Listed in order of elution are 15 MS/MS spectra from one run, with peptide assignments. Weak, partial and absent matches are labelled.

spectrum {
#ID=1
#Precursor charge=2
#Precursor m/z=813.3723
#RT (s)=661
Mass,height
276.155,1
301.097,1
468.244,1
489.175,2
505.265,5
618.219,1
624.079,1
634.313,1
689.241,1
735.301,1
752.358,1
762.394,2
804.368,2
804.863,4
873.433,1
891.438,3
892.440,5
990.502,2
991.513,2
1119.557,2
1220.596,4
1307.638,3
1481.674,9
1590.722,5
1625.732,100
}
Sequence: GSC(pam)STEVEKETQEK, secure
Modifications: propionamide on C3
Error: +3.1 ppm
Peak labels: 1625.732: p | 1481.674: y12 | 505.265: y4 | 1220.596: y10 | 804.863: p-NH3(2+) | 1307.638: y11 | 891.438: y7 | 1119.557: y9 | 489.175: b5-H2O | 762.394: y6 | 804.368: p-H2O(2+) | 990.502: y8 | 276.155: y2 | 634.313: y5 | 618.219: b6-H2O | 301.097: b3-H2O | 735.301: b7 | 873.433: y7-H2O

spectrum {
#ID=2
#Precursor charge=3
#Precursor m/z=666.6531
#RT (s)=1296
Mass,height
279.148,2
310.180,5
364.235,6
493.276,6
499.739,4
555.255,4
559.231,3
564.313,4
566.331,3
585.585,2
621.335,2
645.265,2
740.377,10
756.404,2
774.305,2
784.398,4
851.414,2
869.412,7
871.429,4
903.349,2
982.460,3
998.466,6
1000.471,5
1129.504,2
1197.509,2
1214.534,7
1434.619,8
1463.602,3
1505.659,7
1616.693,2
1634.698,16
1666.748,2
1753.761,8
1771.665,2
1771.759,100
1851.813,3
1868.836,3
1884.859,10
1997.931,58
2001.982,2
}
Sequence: IIHEAGYSEEEC(pam)KQYK, secure
Modifications: propionamide on C12
Error: +8.7 ppm
Peak labels: 1771.759: y14 | 1997.931: p | 1634.698: y13 | 740.377: y5 | 1884.859: y15 | 1434.619: y11 | 1753.761: y14-H2O | 1505.659: y12 | 1214.534: y9 | 869.412: y6 | 998.466: y7 | 364.235: b3 | 493.276: b4 | 1000.471: b9 | 310.180: y2 | 499.739: y7(2+) | 784.398: b7 | 871.429: b8 | 564.313: b5 | 555.255: y8-H2O(2+) | 982.460: b9-H2O | 566.331: y4 | 1851.813: b15 | 1129.504: b10 | 851.414: y6-H2O | 756.404: a7 | 621.335: b6 | 1616.693: y13-H2O | 1197.509: y9-NH3

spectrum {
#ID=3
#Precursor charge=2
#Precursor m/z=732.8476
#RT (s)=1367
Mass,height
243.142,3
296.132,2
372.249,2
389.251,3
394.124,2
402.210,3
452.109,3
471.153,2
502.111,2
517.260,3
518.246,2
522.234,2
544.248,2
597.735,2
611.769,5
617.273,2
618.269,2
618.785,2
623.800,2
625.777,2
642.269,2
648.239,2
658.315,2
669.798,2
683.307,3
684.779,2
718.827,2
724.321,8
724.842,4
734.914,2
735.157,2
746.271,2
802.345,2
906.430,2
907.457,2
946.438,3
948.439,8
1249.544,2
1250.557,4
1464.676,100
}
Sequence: SKWDEEWDKNK, probable
Modifications: none
Error: +8.6 ppm
Peak labels: 1464.676: p | 724.321: p-NH3(2+) | 948.439: y7 | 389.251: y3 | 402.210: b3 | 1249.544: y9

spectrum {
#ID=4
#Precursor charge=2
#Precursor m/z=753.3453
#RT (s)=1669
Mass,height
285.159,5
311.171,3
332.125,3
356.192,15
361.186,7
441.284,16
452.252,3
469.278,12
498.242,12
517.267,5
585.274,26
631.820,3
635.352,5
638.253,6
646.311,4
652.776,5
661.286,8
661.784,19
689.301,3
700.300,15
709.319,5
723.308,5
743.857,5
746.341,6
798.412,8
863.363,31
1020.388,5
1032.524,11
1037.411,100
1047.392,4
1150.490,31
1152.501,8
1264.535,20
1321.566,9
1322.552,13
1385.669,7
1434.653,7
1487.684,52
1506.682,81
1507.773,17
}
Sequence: ALGNIC(pam)YDSHEGR, secure
Modifications: propionamide on C6
Error: +2.1 ppm
Peak labels: 1037.411: y8 | 863.363: y7 | 1150.490: y9 | 585.274: y5 | 1264.535: y10 | 441.284: a5 | 700.300: y6 | 356.192: b4 | 469.278: b5 | 498.242: y4 | 1321.566: y11 | 661.286: y11(2+) | 1434.653: y12 | 361.186: y3 | 709.319: y12-NH3(2+) | 1020.388: y8-NH3 | 652.776: y11-NH3(2+) | 452.252: b5-NH3

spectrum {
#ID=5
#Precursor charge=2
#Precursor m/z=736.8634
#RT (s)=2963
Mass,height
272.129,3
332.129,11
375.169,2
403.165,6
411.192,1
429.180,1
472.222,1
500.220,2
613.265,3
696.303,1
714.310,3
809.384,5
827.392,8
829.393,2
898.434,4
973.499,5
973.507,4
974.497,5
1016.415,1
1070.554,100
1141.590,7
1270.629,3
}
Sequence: MAEAPPSEAMTLPK, probable
Modifications: none
Error: +4.9 ppm
Peak labels: 1070.554: y10 | 332.129: b3 | 1141.590: y11 | 403.165: b4 | 974.497: y9 isotope | 973.499: y9 | 1270.629: y12 | 613.265: internal PPSEAM | 375.169: a4 | 500.220: b5 | 472.222: a5

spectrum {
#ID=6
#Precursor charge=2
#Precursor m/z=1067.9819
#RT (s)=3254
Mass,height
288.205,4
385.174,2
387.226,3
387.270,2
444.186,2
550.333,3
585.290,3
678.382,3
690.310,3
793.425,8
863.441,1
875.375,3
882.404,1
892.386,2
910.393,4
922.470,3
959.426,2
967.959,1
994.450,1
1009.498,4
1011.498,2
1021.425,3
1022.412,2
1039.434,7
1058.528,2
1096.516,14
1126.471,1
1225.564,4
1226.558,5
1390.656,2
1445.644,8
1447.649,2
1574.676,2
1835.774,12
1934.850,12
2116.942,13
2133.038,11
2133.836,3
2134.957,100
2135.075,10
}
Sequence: TVVSC(pam)EGYESSEDQYVLR, secure
Modifications: propionamide on C5
Error: -1.5 ppm
Peak labels: 2134.957: p | 1096.516: y9 | 1835.774: y15 | 1934.850: y16 | 793.425: y6 | 1445.644: y12 | 1039.434: b9 | 1226.558: y10 isotope | 1225.564: y10 | 1009.498: y8 | 910.393: b8 | 288.205: y2 | 922.470: y7 | 550.333: y4 | 387.226: b4 | 1021.425: b9-H2O | 678.382: y5 | 690.310: b6 | 892.386: b8-H2O | 959.426: y16-NH3(2+) | 1574.676: y13 | 387.270: y3 | 1126.471: b10 | 882.404: a8

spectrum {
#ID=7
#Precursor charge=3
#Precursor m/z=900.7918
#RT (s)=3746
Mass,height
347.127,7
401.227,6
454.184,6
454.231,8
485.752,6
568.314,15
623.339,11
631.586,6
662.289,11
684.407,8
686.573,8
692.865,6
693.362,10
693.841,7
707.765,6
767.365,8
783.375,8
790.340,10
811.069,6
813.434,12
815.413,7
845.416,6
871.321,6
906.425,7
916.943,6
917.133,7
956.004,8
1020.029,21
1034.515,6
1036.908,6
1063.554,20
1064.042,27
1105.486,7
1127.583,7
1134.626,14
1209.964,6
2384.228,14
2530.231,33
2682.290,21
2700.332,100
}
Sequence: AVM(ox)EQSGAWVQLSQKPDGINLQER, probable
Modifications: oxidation on M3
Error: +7.3 ppm
Peak labels: 2700.332: p | 2530.231: y22 | 1020.029: y18(2+) | 1063.554: y19(2+) | 813.434: y14(2+) | 662.289: b6 | 790.340: b8 | 693.362: y12(2+) isotope | 956.004: y16(2+) | 1127.583: y20(2+) | 692.865: y12(2+)

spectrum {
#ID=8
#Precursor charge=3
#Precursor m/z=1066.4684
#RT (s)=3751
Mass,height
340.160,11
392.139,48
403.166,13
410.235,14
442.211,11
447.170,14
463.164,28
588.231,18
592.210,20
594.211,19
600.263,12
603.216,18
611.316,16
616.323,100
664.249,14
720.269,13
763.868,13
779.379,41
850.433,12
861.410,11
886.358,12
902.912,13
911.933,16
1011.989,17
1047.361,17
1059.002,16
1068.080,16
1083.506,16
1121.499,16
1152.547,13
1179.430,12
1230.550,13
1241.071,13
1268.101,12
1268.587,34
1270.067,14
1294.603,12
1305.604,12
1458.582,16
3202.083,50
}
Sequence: (ac)-M(ox)MAAEAGSEEGGPVTAGAGGGGAAAGSSAYPAVC(pam)R, uncertain; alternatively (ac)-MM(ox)AAEAGSEEGGPVTAGAGGGGAAAGSSAYPAVC(pam)R, uncertain
Too few site-determining ions to place the modification firmly.
Peak labels (best match): 616.323: y5 | 392.139: b3 | 779.379: y6 | 463.164: b4 | 592.210: b5 | 1047.361: b10-H2O | 1458.582: b15-H2O | 911.933: y21(2+) | 902.912: y21-H2O(2+) | 403.166: internal MAAE | 1152.547: y11 | 720.269: b7 | 1230.550: y28-H2O(2+) | 1268.101: y29(2+) | 1294.603: y13 | 850.433: y7 | 1179.430: b12 | 442.211: internal PAVC(pam) | 861.410: y20(2+)

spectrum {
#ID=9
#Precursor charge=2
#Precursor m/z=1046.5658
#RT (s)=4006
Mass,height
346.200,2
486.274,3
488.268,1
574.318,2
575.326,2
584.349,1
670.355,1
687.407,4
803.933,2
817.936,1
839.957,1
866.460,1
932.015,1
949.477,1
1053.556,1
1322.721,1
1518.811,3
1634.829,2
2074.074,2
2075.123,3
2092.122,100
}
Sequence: MVLAAAGGVEHQQLLDLAQK, uncertain
Peak labels: 2092.122: p | 687.407: y6 | 486.274: b5 | 1518.811: b15 | 803.933: y15(2+) | 574.318: y5 | 866.460: y17-NH3(2+) | 1322.721: y11

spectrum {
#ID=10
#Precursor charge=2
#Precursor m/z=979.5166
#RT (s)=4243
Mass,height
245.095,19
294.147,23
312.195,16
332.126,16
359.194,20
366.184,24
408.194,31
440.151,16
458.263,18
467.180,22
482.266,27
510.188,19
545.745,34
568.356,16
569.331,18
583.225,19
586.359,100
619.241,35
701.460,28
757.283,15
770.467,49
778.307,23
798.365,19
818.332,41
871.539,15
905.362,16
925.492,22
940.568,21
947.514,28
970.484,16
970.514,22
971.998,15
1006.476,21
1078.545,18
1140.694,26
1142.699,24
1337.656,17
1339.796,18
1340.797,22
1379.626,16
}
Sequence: M(ox)PSESAAQSLAVALPLQTK, probable
Modifications: oxidation on M1
Error: -0.2 ppm
Peak labels: 586.359: y5 | 770.467: y7 | 818.332: b8 | 619.241: b6 | 947.514: p-CH4SO(2+) | 1140.694: y11 | 970.514: p-H2O(2+) | 1340.797: y13 isotope | 940.568: y9 | 359.194: y3-NH3 | 245.095: b2 | 1339.796: y13 | 569.331: y5-NH3 | 905.362: b9 | 332.126: b3 | 568.356: y5-H2O

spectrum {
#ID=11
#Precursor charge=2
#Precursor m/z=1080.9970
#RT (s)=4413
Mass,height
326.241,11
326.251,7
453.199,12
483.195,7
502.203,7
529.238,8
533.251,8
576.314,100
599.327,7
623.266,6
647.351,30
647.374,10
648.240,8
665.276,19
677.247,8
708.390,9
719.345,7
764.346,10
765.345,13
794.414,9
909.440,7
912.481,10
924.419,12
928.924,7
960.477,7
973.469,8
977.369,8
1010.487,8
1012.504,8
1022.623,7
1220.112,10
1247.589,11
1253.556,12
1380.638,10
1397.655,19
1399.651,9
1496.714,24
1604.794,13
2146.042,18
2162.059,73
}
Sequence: YAAC(pam)NAVGQMATDFAPGFQK, probable
Modifications: propionamide on C4
Error: +1.2 ppm
Peak labels: 576.314: y5 | 647.351: y6 | 1496.714: y14 | 665.276: b6 | 1397.655: y13 | 764.346: b7 | 1380.638: y13-NH3 | 794.414: y7 | 1010.487: y9 | 648.240: b6-NH3 | 909.440: y8

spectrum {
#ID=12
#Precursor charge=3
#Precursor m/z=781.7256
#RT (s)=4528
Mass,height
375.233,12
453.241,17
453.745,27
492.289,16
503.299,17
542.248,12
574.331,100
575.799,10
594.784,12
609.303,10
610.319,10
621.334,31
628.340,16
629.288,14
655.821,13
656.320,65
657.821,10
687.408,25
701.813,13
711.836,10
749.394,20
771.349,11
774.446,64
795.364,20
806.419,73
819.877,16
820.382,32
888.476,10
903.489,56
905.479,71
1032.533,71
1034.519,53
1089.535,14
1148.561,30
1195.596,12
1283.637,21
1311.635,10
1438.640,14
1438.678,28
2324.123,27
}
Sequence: HLQLEQGVENYEESIAQLSR, secure
Modifications: none
Error: +2.0 ppm
Peak labels: 574.331: y5 | 806.419: b7 | 1032.533: y9 | 905.479: b8 | 656.320: b11(2+) | 774.446: y7 | 903.489: y8 | 1034.519: b9 | 621.334: b5 | 1148.561: b10 | 1438.678: y12 | 687.408: y6 | 1283.637: a11 | 749.394: b6 | 503.299: y4 | 453.241: b8(2+) | 492.289: b4 | 819.877: b14-H2O(2+) | 375.233: y3 | 1195.596: y10 | 711.836: b12-H2O(2+) | 1311.635: b11

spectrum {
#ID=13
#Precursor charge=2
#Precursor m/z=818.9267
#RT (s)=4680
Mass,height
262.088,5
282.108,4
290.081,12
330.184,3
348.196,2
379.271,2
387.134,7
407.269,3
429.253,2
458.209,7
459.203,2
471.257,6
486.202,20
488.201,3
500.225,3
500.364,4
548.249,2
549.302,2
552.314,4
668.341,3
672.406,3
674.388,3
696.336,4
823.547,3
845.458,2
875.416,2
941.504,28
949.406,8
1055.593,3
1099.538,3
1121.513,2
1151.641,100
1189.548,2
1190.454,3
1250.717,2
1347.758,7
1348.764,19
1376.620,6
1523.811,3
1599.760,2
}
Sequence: DC(pam)PVPLPGDGDLLVR, probable
Modifications: propionamide on C2
Error: +6.0 ppm
Peak labels: 1151.641: y11 | 941.504: y9 | 486.202: b4 | 290.081: b2 | 387.134: b3 | 458.209: a4 | 1347.758: y13 | 471.257: y9(2+) | 262.088: a2 | 500.364: y4 | 696.336: b6 | 407.269: internal PVPL | 672.406: y6 | 668.341: a6 | 674.388: y13(2+) | 1250.717: y12

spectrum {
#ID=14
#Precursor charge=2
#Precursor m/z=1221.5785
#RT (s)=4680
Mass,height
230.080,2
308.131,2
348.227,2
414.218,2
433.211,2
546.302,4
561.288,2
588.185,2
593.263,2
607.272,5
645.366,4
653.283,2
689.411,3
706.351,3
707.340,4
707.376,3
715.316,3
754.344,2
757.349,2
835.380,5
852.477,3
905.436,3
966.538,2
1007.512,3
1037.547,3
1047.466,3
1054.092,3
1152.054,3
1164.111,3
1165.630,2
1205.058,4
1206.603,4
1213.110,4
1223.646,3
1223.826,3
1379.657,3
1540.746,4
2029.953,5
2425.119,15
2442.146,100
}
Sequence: ENSYIVEDIC(pam)SGSDLTVINSGR, probable
Modifications: propionamide on C10
Error: +1.8 ppm
Peak labels: 2442.146: p | 835.380: b7 | 607.272: b5 | 645.366: y6 | 546.302: y5 | 706.351: b6 | 1379.657: y13 | 433.211: y4

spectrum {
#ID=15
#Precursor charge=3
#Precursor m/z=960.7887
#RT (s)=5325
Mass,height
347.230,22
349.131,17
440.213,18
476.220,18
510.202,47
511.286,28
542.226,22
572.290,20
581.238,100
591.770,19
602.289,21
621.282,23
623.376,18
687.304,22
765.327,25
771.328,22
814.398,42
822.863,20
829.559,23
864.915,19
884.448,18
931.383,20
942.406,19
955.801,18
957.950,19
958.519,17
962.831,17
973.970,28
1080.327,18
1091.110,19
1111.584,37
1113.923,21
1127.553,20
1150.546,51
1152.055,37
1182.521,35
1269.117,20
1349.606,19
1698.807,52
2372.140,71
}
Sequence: TC(pam)AYAPSGNFVAC(pam)GGLDNIC(pam)SIYSLK, probable
Modifications: propionamide on C2, propionamide on C13 and propionamide on C20
Error: +5.2 ppm
Peak labels: 581.238: b5 | 1698.807: y15 | 1150.546: y21(2+) | 510.202: b4 | 814.398: y14(2+) | 1111.584: y9 | 1182.521: b11 | 765.327: b7 | 347.230: y3 | 602.289: internal PSGNFV | 884.448: y7 | 623.376: y5

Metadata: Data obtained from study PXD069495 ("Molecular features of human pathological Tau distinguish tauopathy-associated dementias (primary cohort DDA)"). Derived from Homo sapiens. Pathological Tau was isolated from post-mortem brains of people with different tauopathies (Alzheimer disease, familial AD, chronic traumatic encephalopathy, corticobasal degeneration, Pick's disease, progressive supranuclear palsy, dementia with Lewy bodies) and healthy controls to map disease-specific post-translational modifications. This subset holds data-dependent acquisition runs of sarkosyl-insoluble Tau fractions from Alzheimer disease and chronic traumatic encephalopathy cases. enzyme=trypsin. Spectra from timsTOF Pro.